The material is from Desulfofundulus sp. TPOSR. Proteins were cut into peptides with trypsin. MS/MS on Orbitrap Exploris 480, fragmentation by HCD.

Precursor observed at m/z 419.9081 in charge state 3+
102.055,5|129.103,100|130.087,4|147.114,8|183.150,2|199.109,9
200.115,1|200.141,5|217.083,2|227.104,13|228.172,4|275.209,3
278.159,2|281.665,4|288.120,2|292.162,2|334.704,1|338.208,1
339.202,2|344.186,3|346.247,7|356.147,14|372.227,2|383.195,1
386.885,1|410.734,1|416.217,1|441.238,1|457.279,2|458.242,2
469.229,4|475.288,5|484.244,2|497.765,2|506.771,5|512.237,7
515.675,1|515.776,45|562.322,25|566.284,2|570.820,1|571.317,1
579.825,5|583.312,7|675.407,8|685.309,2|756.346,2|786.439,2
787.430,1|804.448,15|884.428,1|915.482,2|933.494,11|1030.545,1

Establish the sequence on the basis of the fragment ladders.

The neutral mass calculated from the precursor m/z 419.9081 and charge 3+ is 1256.702 Da.

In the y series, reading runs from the C-terminus and begins at water plus a proton (19.018):
y1 147.114: +128.096 = K
y2 275.209: +128.095 = K
y3 346.247: +71.038 = A
y4 475.288: +129.041 = E
y5 562.322: +87.034 = S
y6 675.407: +113.085 = L/I
y7 804.448: +129.041 = E
y8 933.494: +129.046 = E
y9 1030.545: +97.051 = P
Subtracting the last y ion from MH+: 227.16 = a gap that could be K + V

The b ions, taken from the N-terminus, build up from a proton (1.007):
b2 228.172: +227.165 = a gap that could be K + V
b 583.312: +355.140 = a gap of unknown composition

That gives <gap 227.165>PEELSEAKK; these steps do not settle the rest. L = Leu or Ile.

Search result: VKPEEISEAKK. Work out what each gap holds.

227.165 = VK (calculated 227.163)
Its calculated mass is 1256.698 Da, and the precursor gives 1256.702.

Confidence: 99%
Assigned peaks: 102.055 [E immonium]; 129.103 [y1-H2O]; 130.087 [y1-NH3]; 147.114 [y1]; 199.109 [int(PE-CO)]; 200.141 [int(AK)]; 217.083 [int(SE)]; 227.104 [int(PE)]; 228.172 [b2]; 275.209 [y2]; 281.665 [y5(2+)]; 288.120 [int(SEA)]; 292.162 [b5(2+)]; 338.208 [y6(2+)]; 344.186 [y9(3+)]; 346.247 [y3]; 356.147 [int(PEE)]; 386.885 [y10(3+)]; 416.217 [int(SEAK)]; 457.279 [y4-H2O]; 458.242 [y8-H2O(2+)]; 469.229 [int(PEEI)]; 475.288 [y4]; 484.244 [int(KPEE)]; 506.771 [y9-H2O(2+)]; 515.776 [y9(2+)]; 562.322 [y5]; 566.284 [b5-NH3]; 570.820 [y10-H2O(2+)]; 571.317 [y10-NH3(2+)]; 579.825 [y10(2+)]; 583.312 [b5]; 675.407 [y6]; 685.309 [int(PEEISE)]; 786.439 [y7-H2O]; 787.430 [y7-NH3]; 804.448 [y7]; 915.482 [y8-H2O]; 933.494 [y8]; 1030.545 [y9]